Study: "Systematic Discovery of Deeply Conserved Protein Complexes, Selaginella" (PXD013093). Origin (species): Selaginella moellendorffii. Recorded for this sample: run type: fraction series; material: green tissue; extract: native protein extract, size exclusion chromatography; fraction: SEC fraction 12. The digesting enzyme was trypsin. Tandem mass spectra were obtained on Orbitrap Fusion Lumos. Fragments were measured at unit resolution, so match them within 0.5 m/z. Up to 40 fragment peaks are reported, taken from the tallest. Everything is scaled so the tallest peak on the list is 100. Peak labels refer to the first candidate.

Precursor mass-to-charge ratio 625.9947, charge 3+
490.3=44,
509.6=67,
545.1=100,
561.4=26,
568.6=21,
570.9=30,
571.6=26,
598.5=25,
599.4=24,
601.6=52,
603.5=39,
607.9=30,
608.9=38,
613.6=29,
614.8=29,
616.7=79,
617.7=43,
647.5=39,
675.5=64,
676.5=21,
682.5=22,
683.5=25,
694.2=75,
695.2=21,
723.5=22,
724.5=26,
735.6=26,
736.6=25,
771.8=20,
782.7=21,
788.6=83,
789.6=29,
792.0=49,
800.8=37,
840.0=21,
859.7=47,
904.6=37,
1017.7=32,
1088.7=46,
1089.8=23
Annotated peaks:
490.3,y4
561.4,y5 +A
675.5,y6 +N
788.6,y7 +I
859.7,y8 +A
570.9,y11 2+ +PAL
800.8,y16 2+
904.6,b9
1017.7,b10 +L
509.6,b10 2+
1088.7,b11 +A
545.1,b11 2+
601.6,b12 2+ +I
694.2,b14 2+ +NA
735.6,b15-H2O 2+
676.5,y6 M+1
789.6,y7 M+1
1089.8,b11 M+1
Peptide: LYADDSAPALAINATIEK
Match probability: 0.90
Formula: C83H134N20O29
Theoretical neutral mass: 1874.9626 Da
Matched intensity: 55%
Backbone bonds with an ion: 8 of 17
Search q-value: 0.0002
Measured neutral mass: 1874.962 Da